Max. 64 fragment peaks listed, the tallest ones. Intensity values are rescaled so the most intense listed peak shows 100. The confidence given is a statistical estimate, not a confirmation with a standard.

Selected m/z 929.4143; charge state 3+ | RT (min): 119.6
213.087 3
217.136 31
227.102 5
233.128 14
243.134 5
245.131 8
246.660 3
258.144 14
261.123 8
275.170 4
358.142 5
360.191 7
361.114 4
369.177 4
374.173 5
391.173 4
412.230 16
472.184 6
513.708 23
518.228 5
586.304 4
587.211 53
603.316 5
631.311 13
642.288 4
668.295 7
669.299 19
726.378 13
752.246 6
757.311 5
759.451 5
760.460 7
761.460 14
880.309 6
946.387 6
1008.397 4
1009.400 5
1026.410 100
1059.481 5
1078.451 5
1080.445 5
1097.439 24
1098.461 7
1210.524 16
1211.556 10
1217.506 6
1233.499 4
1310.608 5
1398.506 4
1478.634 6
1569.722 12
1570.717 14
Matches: {"MLESGLPEMNDPYVLAPGDDDDHQK": "99%"}
Modifications: none | Formula: C118H180N30O44S2 | Error: -0.0 ppm | Matched intensity: 75% | Cleavages seen: 12 of 24 | Source protein: Zinc finger protein 384 (Zfp384, Q3U1E7) | Protein's organism: Mus musculus
Peak annotations: internal-DP at 213.087; a_2 at 217.136; internal-PE at 227.102; internal-PY-CO at 233.128; internal-LE at 243.134; b_2 at 245.131; y_2-NH3 at 258.144; internal-PY at 261.123; y_2 at 275.170; internal-PEM at 358.142; internal-PYV at 360.191; internal-MND at 361.114; b_3 at 374.173; y_3 at 412.230; internal-PEMN at 472.184; y_9++ at 513.708; b_5 at 518.228; internal-PEMND at 587.211; a_6 at 603.316; b_6 at 631.311; y_5 at 642.288; y_6 at 757.311; y_9-H2O at 1008.397; y_9-NH3 at 1009.400; y_9 at 1026.410; y_19++ at 1078.451; y_10 at 1097.439; y_11 at 1210.524; b_11 at 1217.506; y_14 at 1569.722; y_14 iso1 at 1570.717

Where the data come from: The sample derives from Mus musculus. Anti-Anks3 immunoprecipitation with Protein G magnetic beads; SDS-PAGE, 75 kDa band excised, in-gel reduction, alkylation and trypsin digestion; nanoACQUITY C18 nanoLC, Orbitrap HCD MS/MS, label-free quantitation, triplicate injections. Experimental condition: strain: Pkd1 flox/flox; Pax8rtTA; TetOCre; material: primary kidney cell culture; extract: anti-Anks3 immunoprecipitate, 75 kDa gel band. Digestion protease: trypsin. Recorded on Q Exactive Plus.